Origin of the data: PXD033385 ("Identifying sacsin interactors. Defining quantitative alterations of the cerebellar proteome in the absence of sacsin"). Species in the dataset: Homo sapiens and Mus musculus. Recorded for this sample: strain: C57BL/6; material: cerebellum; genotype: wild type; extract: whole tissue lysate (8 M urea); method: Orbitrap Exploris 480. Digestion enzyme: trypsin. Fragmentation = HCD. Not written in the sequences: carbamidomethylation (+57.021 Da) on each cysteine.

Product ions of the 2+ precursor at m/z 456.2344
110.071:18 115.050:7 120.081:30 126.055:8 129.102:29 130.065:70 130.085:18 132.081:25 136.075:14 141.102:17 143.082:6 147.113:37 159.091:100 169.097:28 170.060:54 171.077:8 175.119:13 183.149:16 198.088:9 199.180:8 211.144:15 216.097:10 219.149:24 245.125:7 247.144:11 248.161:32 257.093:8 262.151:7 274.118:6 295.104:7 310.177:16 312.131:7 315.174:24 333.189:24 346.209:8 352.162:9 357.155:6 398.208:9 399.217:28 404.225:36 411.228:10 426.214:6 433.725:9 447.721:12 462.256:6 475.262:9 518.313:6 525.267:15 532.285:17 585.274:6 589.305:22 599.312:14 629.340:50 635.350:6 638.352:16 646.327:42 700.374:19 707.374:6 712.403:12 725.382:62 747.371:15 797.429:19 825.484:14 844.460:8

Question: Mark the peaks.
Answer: 147.113 is y1 +K, 310.177 is y2 +Y, 411.228 is y3 +T, 525.267 is y4 +N, 638.352 is y5 +L, 725.382 is y6 +S, 274.118 is b2 +WS, 129.102 is y1-H2O, 130.085 is y1-NH3, 707.374 is y6-H2O, 447.721 is precursor-NH3²⁺, 136.075 is imm. Y, 159.091 is imm. W

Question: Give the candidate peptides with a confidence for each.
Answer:
#1 WSLNTYK (99%)
Probable second peptide in the scan: VFTSWTGGGAAASR/3 at m/z 456.56, with 175.119 is y1, 247.144 is b2, 262.151 is y2, 333.189 is y3, 404.225 is y4, 475.262 is y5, 532.285 is y6, 589.305 is y7, 646.327 is y8, 747.371 is y9